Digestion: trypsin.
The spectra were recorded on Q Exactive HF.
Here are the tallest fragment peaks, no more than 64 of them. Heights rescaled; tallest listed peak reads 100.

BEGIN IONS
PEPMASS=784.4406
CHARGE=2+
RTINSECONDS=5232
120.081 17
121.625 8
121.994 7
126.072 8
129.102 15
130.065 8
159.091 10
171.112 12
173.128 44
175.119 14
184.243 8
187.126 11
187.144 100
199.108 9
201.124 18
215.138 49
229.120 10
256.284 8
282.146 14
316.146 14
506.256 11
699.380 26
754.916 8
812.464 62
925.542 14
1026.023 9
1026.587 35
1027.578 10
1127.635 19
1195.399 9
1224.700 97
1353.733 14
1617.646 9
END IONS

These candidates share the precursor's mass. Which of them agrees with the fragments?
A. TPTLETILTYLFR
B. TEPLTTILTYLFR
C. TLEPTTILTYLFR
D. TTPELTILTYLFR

C, i.e. TLEPTTILTYLFR.

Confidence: 99%
Interpreted peaks:
ion	m/z
immonium F	120.081
PT-CO internal	171.112
y(1)	175.119
a(2)	187.144
PT internal	199.108
b(2)	215.138
y(5)	699.380
y(6)	812.464
y(7)	925.542
y(8)	1026.587
y(9)	1127.635
y(10)	1224.700
y(11)	1353.733